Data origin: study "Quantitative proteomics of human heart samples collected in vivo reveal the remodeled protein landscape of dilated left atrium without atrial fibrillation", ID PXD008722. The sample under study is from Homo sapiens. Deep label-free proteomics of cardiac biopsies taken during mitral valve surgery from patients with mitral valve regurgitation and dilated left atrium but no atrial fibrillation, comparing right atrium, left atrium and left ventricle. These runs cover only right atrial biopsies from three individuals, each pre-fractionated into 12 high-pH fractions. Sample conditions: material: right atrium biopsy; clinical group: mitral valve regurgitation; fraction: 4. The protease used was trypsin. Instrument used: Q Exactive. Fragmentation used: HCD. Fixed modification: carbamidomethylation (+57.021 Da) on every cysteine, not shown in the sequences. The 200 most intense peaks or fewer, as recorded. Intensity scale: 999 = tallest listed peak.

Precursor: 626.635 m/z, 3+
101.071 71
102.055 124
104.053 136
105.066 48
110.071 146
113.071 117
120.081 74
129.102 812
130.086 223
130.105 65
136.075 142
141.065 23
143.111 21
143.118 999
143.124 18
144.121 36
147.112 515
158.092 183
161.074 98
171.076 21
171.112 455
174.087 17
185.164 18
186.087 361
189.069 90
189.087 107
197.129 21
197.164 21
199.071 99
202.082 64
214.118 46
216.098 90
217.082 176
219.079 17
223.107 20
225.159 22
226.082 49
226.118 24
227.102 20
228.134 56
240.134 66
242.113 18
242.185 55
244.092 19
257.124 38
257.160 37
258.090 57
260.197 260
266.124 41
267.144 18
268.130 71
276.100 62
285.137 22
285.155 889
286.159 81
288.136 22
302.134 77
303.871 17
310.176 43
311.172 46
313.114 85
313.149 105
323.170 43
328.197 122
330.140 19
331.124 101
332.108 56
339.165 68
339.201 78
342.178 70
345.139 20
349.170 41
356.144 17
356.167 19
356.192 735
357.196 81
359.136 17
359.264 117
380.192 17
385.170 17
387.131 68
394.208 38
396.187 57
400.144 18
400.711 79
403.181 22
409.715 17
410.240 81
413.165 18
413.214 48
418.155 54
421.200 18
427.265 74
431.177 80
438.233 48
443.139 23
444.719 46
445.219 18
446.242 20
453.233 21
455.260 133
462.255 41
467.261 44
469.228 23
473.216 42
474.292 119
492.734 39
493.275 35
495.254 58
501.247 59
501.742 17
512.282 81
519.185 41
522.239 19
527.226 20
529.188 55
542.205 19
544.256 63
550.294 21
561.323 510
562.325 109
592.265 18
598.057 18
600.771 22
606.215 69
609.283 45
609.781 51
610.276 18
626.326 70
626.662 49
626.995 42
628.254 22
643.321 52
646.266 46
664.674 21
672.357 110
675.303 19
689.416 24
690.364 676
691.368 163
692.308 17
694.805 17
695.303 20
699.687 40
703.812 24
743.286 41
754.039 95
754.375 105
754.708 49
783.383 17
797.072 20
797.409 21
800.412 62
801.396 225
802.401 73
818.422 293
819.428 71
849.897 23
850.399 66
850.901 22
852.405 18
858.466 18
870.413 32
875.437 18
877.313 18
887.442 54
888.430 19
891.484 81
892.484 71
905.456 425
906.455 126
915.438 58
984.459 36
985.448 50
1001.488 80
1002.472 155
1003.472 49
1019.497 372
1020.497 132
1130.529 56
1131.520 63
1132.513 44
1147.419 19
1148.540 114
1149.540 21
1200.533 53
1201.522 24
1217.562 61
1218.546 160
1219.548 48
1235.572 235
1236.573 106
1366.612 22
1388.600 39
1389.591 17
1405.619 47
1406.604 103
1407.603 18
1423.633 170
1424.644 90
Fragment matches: {"147.112": "y1", "260.197": "y2", "359.264": "y3", "474.292": "y4", "561.323": "y5", "690.364": "y6", "818.422": "y7", "409.715": "y7²⁺", "905.456": "y8", "453.233": "y8²⁺", "1019.497": "y9", "1148.540": "y10", "1235.572": "y11", "1366.612": "y12", "1423.633": "y13", "171.112": "b2", "285.155": "b3", "356.192": "b4", "455.260": "b5", "512.282": "b6", "643.321": "b7", "129.102": "y1-H2O", "130.086": "y1-NH3", "242.185": "y2-H2O", "672.357": "y6-H2O", "800.412": "y7-H2O", "801.396": "y7-NH3", "400.711": "y7-H2O²⁺", "887.442": "y8-H2O", "888.430": "y8-NH3", "444.719": "y8-NH3²⁺", "1001.488": "y9-H2O", "1002.472": "y9-NH3", "501.247": "y9-H2O²⁺", "501.742": "y9-NH3²⁺", "1130.529": "y10-H2O", "1131.520": "y10-NH3", "1217.562": "y11-H2O", "1218.546": "y11-NH3", "609.283": "y11-H2O²⁺", "609.781": "y11-NH3²⁺", "675.303": "y12-NH3²⁺", "1405.619": "y13-H2O", "1406.604": "y13-NH3", "703.812": "y13-NH3²⁺", "267.144": "b3-H2O", "268.130": "b3-NH3", "339.165": "b4-NH3", "438.233": "b5-NH3", "495.254": "b6-NH3", "143.118": "a2", "257.160": "a3", "328.197": "a4", "427.265": "a5", "158.092": "int(NA-CO)", "161.074": "int(GM-CO)", "174.087": "int(NS-CO)", "186.087": "int(NA)", "189.069": "int(GM)", "189.087": "int(SE-CO)", "199.071": "int(SE-H2O)", "202.082": "int(NS)", "214.118": "int(VN)", "216.098": "int(SQ)", "217.082": "int(SE)", "219.079": "int(MS)", "226.082": "int(EN-H2O)", "228.134": "int(AVG)", "244.092": "int(EN)", "258.090": "int(GMS-H2O)", "276.100": "int(GMS)", "288.136": "int(VGM)", "302.134": "int(SDV)", "313.114": "int(SEN-H2O)", "330.140": "int(NSQ)", "331.124": "int(SEN)", "332.108": "int(ESD)", "342.178": "int(NAVG)", "345.139": "int(SQE)", "418.155": "int(SENS)", "431.177": "int(ESDV)", "101.071": "imm(Q)", "102.055": "imm(E)", "104.053": "imm(M)", "130.105": "y1-H2O M+1", "144.121": "a2 M+1", "286.159": "b3 M+1", "357.196": "b4 M+1", "445.219": "y8-NH3²⁺ M+1", "562.325": "y5 M+1", "691.368": "y6 M+1", "802.401": "y7-NH3 M+1", "819.428": "y7 M+1", "906.455": "y8 M+1", "1003.472": "y9-NH3 M+1", "1020.497": "y9 M+1", "1149.540": "y10 M+1", "1219.548": "y11-NH3 M+1", "1236.573": "y11 M+1", "1407.603": "y13-NH3 M+1", "1424.644": "y13 M+1"}
Candidate: AVNAVGMSENSQESDVIK, high, 99%
Mods: none
Calculated monoisotopic mass: 1876.8837 Da
Explained intensity: 79%
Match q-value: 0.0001
Protein match: Myomesin-2 (MYOM2, P54296)
Neutral mass: 1876.883 Da